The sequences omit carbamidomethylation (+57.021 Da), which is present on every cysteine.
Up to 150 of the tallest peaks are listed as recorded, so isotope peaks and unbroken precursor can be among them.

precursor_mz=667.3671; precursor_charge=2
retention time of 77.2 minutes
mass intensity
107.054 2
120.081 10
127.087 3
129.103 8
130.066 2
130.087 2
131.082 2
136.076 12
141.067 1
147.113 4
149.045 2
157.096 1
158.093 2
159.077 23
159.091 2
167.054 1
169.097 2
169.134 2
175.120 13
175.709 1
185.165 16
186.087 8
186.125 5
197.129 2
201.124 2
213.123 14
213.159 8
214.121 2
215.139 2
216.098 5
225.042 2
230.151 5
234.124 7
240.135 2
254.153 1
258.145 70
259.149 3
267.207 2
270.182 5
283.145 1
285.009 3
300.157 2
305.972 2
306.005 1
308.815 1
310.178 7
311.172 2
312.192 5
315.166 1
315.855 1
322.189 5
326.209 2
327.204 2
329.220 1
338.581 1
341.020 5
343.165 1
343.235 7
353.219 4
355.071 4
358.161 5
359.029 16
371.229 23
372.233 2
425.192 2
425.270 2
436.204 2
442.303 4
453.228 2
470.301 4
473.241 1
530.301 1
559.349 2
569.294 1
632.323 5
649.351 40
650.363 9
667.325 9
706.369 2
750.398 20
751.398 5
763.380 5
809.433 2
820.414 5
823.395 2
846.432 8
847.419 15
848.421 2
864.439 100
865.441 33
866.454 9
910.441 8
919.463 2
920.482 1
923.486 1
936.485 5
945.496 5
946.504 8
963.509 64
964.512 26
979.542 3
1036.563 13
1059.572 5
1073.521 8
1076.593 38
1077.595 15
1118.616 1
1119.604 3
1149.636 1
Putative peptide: TGVLVNTPVMFR
Reliability: 99%
Modified residues: none
Error: -2.1 ppm
Protein's organism: Clostridioides difficile
Observed mass: 1332.720 Da
Cleavage: one end was not made by the enzyme
Order not fixed by the main ion series: T1-G2, P8-V9
Identified fragments:
  864.439 y7
  258.145 b3
  963.509 y8
  649.351 y5
  1076.593 y9
  865.441 y7+i
  964.512 y8+i
  159.077 b2
  371.229 b4
  750.398 y6
  185.165 internal VL-CO
  847.419 y7-NH3
  1077.595 y9+i
  175.120 y1
  120.081 imm F
  213.159 internal VL
  129.103 internal GV-CO
  846.432 y7-H2O
  343.235 a4
  322.189 y2
  270.182 internal GVL
  751.398 y6+i
  632.323 y5-NH3
  216.098 internal NT
  230.151 a3
  1059.572 y9-NH3
  945.496 y8-H2O
  353.219 b4-H2O
  470.301 b5
  442.303 a5
  259.149 b3+i
  197.129 internal PV
  372.233 b4+i
  131.082 a2
  453.228 y3
  436.204 y3-NH3
  327.204 internal LVN
  848.421 y7-NH3+i
  240.135 b3-H2O
  169.134 internal PV-CO
  158.093 y1-NH3
  315.166 internal VNT
  141.067 b2-H2O
  157.096 internal GV

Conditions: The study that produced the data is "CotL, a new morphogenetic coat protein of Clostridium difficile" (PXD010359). Sample: Clostridioides difficile 630. The sample: strain: 630; material: spores; extract: total spore proteins, urea 8 M. Proteolysis: trypsin. The peptide ions were fragmented by HCD; the mass spectrometer was Q Exactive HF.